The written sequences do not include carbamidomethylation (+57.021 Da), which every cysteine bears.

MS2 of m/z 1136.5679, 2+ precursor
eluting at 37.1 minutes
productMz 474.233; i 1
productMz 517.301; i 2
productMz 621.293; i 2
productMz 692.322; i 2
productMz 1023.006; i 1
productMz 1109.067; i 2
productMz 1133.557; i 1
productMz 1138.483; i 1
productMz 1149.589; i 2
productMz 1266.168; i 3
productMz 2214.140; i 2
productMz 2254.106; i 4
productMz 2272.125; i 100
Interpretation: TFAAETAPTIQEHLNMAEGLK (confidence 0.60)
Precursor neutral mass: 2271.121 Da
Assignments:
517.301: y5
621.293: b6
692.322: b7
2272.125: precursor

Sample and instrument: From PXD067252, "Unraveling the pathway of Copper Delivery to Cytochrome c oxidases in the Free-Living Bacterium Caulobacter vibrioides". This one is from Caulobacter vibrioides NA1000. Sample details: strain: NA1000; material: whole cells. Digest: trypsin. Tandem mass spectra were obtained on timsTOF Pro.